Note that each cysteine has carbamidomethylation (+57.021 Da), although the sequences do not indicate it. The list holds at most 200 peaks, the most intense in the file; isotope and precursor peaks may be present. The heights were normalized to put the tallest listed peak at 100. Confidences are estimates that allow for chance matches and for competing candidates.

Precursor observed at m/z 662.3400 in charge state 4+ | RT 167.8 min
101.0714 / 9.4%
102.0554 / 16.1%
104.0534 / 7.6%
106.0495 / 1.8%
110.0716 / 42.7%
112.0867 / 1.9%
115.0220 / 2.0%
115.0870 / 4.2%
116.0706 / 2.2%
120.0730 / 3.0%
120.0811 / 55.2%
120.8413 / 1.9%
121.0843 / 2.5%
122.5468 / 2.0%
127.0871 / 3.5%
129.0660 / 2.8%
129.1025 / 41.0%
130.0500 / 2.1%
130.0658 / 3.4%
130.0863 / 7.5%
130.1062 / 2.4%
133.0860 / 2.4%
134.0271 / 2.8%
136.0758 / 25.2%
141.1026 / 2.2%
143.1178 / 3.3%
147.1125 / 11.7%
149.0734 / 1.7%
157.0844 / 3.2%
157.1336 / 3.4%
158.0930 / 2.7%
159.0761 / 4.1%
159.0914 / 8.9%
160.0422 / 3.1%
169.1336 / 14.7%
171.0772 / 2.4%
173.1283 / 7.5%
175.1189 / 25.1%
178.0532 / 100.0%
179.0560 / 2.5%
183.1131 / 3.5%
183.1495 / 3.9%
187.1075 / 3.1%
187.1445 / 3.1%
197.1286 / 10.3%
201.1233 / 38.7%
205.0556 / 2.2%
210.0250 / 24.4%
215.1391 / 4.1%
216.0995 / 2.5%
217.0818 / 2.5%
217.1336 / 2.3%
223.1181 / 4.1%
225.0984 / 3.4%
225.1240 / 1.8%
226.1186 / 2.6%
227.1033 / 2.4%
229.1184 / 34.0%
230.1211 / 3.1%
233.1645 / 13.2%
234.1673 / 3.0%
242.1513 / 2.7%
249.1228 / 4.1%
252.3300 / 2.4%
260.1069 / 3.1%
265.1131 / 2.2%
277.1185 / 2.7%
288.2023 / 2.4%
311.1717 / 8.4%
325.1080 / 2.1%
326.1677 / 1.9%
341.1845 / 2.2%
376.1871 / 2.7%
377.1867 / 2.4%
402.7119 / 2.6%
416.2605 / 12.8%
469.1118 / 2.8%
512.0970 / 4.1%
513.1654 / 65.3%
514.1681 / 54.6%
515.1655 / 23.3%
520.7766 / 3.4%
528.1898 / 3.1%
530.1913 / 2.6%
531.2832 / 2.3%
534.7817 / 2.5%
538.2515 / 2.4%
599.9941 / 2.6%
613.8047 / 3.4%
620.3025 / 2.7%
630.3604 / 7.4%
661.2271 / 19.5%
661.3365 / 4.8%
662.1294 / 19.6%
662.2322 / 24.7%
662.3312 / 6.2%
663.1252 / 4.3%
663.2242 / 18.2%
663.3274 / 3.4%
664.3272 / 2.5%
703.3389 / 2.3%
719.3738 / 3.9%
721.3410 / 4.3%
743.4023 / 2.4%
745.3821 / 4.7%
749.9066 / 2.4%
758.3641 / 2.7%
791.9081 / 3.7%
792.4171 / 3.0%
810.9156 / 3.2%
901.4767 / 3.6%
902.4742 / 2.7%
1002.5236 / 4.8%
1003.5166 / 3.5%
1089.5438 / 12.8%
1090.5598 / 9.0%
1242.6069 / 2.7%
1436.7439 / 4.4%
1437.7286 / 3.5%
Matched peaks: 175.1189 (y1 +R), 416.2605 (y3 +LQ), 531.2832 (y4 +D), 630.3604 (y5 +V), 745.3821 (y6 +D), 901.4767 (y8 +GV), 1002.5236 (y9 +T), 1089.5438 (y10 +S), 613.8047 (y11++ +H), 1436.7439 (y13 +PL), 229.1184 (b2 +VE), 376.1871 (b3 +F), 158.0930 (y1-NH3), 201.1233 (a2), 101.0714 (Q immonium), 102.0554 (E immonium), 110.0716 (H immonium), 112.0867 (R-NH3 immonium), 120.0811 (F immonium), 159.0914 (W immonium), 121.0843 (F immonium isotope), 230.1211 (b2 isotope), 902.4742 (y8 isotope)
Candidate: VEFLPVN(+0.98)WHSPLHSTGVDVDLQR - 75%; VEFLPVNWHSPLHSTGVDVDLQR as its M+1 isotope - 25%
A deamidated peptide is hard to tell from a heavier isotope of the unmodified one.
Source protein: Triacylglycerol hydrolase DDHD2 (DDHD2, O94830) | Protein positions: 265-287 | Species: Homo sapiens

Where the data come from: The sample was taken from Homo sapiens. The sample: material: peripheral blood mononuclear cells; treatment: inflammatory stimulation plus dexamethasone; extract: cytoplasmic proteins. Cleaved with trypsin. The experiment used HCD for fragmentation.